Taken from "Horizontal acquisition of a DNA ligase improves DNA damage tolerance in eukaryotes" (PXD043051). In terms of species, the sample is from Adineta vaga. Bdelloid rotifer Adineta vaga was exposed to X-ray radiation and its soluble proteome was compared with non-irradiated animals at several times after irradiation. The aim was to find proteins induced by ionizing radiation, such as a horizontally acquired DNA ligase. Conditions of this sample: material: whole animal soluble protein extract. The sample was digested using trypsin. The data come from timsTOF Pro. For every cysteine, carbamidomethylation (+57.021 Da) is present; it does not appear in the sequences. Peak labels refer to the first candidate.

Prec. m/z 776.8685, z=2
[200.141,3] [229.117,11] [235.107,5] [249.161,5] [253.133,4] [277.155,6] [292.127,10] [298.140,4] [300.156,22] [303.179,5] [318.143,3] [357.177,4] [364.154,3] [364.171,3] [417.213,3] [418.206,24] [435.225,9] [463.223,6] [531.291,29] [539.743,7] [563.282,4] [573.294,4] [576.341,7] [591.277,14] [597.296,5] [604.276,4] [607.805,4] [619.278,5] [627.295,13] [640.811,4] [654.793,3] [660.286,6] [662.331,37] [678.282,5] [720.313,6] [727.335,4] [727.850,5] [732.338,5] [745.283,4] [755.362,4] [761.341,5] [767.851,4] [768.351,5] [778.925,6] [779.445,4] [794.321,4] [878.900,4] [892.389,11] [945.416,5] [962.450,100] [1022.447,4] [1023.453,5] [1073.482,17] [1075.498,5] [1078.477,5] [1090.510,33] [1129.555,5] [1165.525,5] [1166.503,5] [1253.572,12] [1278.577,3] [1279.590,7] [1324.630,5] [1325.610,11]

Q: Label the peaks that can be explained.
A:
* 962.45 = y7
* 662.33 = y5
* 1090.51 = y8
* 531.29 = y4
* 418.21 = y3
* 300.16 = b3
* 1073.48 = y8-NH3
* 591.28 = b5
* 627.30 = y9²⁺
* 1253.57 = y9
* 229.12 = b2
* 435.23 = a4
* 463.22 = b4
* 1023.45 = b8 iso1
* 1324.63 = y10
* 768.35 = parent-NH3²⁺
* 945.42 = y7-NH3
* 235.11 = AY internal
* 303.18 = y2
* 767.85 = parent-H2O²⁺
* 1022.45 = b8
* 357.18 = LDQ internal
* 563.28 = a5
* 727.34 = y11²⁺
* 364.15 = EAY internal

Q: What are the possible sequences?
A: VEAYQWNMLDQR
Probability correct: 0.99

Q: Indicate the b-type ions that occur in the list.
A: b2, b3, b4, b5 and b8.

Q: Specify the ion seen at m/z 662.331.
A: Peak m/z 662.331 -> y5: the last 5 residues (MLDQR), charge 1+.

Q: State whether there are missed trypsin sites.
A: Count: 0.

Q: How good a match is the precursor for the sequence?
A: m/z calculated: 776.8643. Resulting error: +5.4 ppm.